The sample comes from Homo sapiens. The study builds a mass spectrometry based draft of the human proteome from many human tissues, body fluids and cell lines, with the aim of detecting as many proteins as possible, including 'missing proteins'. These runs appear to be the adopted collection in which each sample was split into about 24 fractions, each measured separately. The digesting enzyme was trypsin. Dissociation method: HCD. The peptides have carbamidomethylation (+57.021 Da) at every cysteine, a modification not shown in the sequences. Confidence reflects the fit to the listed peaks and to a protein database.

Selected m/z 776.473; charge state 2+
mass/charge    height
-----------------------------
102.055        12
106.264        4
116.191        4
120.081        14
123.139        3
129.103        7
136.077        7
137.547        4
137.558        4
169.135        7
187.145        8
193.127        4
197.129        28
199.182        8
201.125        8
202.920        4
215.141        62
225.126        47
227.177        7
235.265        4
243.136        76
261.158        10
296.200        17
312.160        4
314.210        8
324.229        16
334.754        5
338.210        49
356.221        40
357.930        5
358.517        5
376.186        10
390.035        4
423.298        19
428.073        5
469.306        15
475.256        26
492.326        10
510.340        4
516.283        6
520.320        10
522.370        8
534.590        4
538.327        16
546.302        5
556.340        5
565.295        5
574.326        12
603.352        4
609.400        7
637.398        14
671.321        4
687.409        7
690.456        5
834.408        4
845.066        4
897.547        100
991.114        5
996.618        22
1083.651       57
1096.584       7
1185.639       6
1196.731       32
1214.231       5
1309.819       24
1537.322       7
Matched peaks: y2 at 261.16, y3 at 376.19, y4 at 475.26, y5 at 574.33, y6 at 687.41, y8 at 897.55, y9 at 996.62, y10 at 1083.65, y11 at 1196.73, y12 at 1309.82, b2 at 243.14, b3 at 356.22, b4 at 469.31, b5 at 556.34, y1-H2O at 129.10, b2-H2O at 225.13, b3-H2O at 338.21, b5-H2O at 538.33, b6-H2O at 637.40, a1 at 102.06, a2 at 215.14, VP-CO internal at 169.14, VP internal at 197.13, IL-CO internal at 199.18, LS internal at 201.13, IL internal at 227.18, LLS-H2O internal at 296.20, LLS internal at 314.21, PLL internal at 324.23, VPLL internal at 423.30, PLLVV internal at 522.37
Possible peptides:
1) [Acetyl]-SILLSVPLLVVDNK, 0.99
Elemental formula: C72H126N16O21 | Taxon: Homo sapiens | Observed mass: 1550.931 Da